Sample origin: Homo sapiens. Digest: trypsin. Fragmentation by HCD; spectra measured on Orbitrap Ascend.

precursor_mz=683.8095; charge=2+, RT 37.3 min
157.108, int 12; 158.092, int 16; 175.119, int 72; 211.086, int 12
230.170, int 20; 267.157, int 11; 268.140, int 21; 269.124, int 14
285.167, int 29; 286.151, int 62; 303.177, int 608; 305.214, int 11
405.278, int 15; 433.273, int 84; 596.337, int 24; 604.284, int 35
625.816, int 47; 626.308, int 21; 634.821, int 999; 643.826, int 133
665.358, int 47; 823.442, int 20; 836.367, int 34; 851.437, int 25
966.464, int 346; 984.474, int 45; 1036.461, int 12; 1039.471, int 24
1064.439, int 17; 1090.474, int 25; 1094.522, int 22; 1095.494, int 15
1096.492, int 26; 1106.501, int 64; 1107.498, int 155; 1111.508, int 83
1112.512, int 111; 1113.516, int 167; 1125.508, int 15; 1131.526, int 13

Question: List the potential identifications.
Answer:
1. [TMTpro]-QYS[Phospho]WDQR (near certain)

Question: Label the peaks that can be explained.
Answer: 175.119 [y(1)], 303.177 [y(2)], 604.284 [y(4)], 433.273 [b(1)], 596.337 [b(2)], 1064.439 [b(5)], 157.108 [y(1)-H2O], 158.092 [y(1)-NH3], 285.167 [y(2)-H2O], 286.151 [y(2)-NH3], 836.367 [y(6)-H3PO4], 665.358 [b(3)-H3PO4], 851.437 [b(4)-H3PO4], 966.464 [b(5)-H3PO4], 1094.522 [b(6)-H3PO4], 405.278 [a(1)], 634.821 [precursor-H3PO4^2+], 305.214 [intact tag]

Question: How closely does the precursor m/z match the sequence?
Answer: The error is +0.4 ppm relative to the theoretical m/z of 683.8092.

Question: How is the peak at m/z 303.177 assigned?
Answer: m/z 303.177: y(2), the last 2 residues (QR), charge 1+.

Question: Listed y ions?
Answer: y1, y2 and y4.

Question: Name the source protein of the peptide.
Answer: Protein XRP2 (RP2, O75695), residues 26 to 32.